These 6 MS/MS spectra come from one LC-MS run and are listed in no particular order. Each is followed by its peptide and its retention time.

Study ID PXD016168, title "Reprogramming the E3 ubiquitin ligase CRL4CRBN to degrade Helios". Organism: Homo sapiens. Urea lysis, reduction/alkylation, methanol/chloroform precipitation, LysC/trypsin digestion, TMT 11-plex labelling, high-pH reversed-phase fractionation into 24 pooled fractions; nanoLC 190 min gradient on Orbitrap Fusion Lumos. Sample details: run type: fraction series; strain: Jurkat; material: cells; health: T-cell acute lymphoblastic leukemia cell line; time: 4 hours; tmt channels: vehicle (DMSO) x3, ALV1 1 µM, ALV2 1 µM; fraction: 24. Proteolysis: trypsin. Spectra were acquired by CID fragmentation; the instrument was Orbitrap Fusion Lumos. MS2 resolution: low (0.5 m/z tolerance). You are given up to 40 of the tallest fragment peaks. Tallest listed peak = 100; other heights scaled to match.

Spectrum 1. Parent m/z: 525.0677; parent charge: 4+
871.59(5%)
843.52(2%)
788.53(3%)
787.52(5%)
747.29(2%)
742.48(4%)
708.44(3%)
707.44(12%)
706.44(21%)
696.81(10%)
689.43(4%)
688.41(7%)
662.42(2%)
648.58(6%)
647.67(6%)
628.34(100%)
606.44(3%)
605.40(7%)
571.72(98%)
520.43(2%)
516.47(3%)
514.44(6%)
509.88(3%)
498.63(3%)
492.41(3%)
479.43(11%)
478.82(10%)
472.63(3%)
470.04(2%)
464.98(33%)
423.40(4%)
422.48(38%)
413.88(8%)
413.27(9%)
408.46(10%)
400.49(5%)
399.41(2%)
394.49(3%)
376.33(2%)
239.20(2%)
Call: (tmt)-MMLTHLVVRPGLGSK(tmt) (confidence 99%)
Peaks accounted for:
y1	376.33
y10-H2O³⁺ or b5-H2O²⁺	413.27
b5²⁺	422.48
y11³⁺	464.98
y7²⁺	472.63
b6²⁺	478.82
b2	492.41
y3	520.43
y9²⁺	571.72
b3	605.40
b3 13C	606.44
y10²⁺	628.34
b4-H2O	688.41
b4-H2O 13C	689.43
y11²⁺	696.81
b4	706.44
b4 13C	707.44
y12²⁺	747.29
y6	787.52
y6 13C	788.53
b5	843.52
Eluted at 120.0 min

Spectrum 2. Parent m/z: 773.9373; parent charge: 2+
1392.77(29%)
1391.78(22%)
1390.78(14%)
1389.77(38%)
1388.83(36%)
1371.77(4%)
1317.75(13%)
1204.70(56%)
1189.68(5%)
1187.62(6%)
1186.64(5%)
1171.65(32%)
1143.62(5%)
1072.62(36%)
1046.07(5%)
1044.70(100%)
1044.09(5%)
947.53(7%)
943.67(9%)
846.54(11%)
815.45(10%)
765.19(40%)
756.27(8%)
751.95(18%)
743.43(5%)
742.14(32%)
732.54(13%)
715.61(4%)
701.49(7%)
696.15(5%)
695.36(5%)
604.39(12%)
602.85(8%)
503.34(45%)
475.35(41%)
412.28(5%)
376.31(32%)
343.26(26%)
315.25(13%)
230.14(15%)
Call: (tmt)-LC(cam)PTNQEVK(tmt) (confidence 99%)
Peaks accounted for:
a1	315.25
b1	343.26
y1	376.31
y2 or a2	475.35
b2	503.34
y8²⁺	602.85
y3	604.39
b4	701.49
y4-NH3	715.61
y4	732.54
parent-H2O²⁺	765.19
b5	815.45
y5	846.54
b6	943.67
y6	947.53
y7	1044.70
b7	1072.62
a8	1143.62
b8	1171.65
y8-H2O	1186.64
y8-NH3	1187.62
y8	1204.70
Eluted at 47.7 min

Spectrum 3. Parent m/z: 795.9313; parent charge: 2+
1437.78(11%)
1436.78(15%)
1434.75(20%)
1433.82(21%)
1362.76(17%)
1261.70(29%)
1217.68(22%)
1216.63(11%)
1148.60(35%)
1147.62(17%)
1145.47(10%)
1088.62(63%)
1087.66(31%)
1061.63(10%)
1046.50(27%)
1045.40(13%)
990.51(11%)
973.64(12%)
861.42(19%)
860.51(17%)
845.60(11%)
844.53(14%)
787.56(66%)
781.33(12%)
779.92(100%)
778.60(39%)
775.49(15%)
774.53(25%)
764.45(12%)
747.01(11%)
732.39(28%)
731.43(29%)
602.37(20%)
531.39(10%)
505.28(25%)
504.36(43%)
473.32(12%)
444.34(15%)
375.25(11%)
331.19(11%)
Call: (tmt)-TISAEIQDELSR (confidence 99%)
Peaks accounted for:
b1	331.19
y3	375.25
b2	444.34
y4	504.36
b3	531.39
b4	602.37
b5	731.43
b6	844.53
y7	860.51
b8	1087.66
y10	1147.62
b9	1216.63
Eluted at 106.0 min

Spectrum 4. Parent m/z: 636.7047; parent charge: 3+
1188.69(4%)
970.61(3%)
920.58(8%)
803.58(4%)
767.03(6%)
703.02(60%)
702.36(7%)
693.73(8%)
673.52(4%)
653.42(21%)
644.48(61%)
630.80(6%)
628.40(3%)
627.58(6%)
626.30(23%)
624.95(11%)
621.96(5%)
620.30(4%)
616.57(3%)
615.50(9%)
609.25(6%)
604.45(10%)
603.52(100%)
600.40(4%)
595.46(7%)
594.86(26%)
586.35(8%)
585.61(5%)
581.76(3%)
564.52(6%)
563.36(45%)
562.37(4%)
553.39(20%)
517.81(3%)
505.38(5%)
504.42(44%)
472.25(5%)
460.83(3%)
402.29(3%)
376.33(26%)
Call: (tmt)-GYIPPYNATVVQK(tmt) (confidence 99%)
Peaks accounted for:
y1	376.33
y5²⁺	402.29
b6²⁺	460.83
y2	504.42
y2 13C	505.38
b7²⁺	517.81
b8²⁺	553.39
b3	563.36
b3 13C	564.52
y3-NH3	586.35
b9-H2O²⁺	594.86
y3	603.52
y3 13C	604.45
y9²⁺	624.95
parent-H2O³⁺	630.80
b10-H2O²⁺	644.48
b10²⁺	653.42
y10²⁺	673.52
b11²⁺	703.02
b12²⁺	767.03
y5	803.58
b6	920.58
y7-H2O	970.61
b9-H2O	1188.69
Eluted at 114.6 min

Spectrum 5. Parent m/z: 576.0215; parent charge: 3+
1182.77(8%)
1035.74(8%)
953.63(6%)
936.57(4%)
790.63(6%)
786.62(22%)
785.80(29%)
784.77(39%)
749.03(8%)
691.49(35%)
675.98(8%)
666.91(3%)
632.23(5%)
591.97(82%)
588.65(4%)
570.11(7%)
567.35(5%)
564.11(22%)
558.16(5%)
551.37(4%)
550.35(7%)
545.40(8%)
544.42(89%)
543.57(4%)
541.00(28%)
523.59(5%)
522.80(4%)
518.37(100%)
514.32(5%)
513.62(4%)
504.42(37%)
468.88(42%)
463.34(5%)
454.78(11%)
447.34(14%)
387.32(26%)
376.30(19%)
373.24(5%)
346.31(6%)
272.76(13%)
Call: (tmt)-K(tmt)GEYVFPAK(tmt) (confidence 99%)
Peaks accounted for:
y3²⁺	272.76
y4²⁺	346.31
y1	376.30
b3²⁺ or y5-NH3²⁺	387.32
y2	447.34
b4²⁺	468.88
b5²⁺	518.37
y3	544.42
y3 13C	545.40
b6²⁺	591.97
b8-H2O²⁺	666.91
b8²⁺	675.98
y4	691.49
y5	790.63
b4	936.57
y6	953.63
b5	1035.74
b6	1182.77
Eluted at 81.2 min

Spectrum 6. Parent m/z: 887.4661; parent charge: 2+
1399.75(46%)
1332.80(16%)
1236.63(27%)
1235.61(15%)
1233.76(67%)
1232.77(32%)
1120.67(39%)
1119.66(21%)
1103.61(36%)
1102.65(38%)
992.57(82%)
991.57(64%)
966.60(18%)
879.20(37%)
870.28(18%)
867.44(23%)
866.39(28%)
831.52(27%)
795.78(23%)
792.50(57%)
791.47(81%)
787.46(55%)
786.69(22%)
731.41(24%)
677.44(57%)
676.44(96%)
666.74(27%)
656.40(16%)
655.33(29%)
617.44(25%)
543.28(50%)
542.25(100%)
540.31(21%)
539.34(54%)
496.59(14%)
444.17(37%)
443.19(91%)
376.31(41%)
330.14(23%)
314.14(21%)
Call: (ac)-AAEEVLQTVDHYK(tmt) (confidence 99%)
Peaks accounted for:
b3	314.14
y1	376.31
b4	443.19
b4 13C	444.17
y6²⁺	496.59
y2	539.34
y2 13C	540.31
b5	542.25
b6	655.33
b6 13C	656.40
y9²⁺	666.74
y3	676.44
y11-H2O²⁺	786.69
y4	791.47
y11²⁺	795.78
b8-H2O	866.39
b9-NH3	966.60
y6	991.57
y7	1119.66
y8	1232.77
b11	1235.61
Eluted at 178.5 min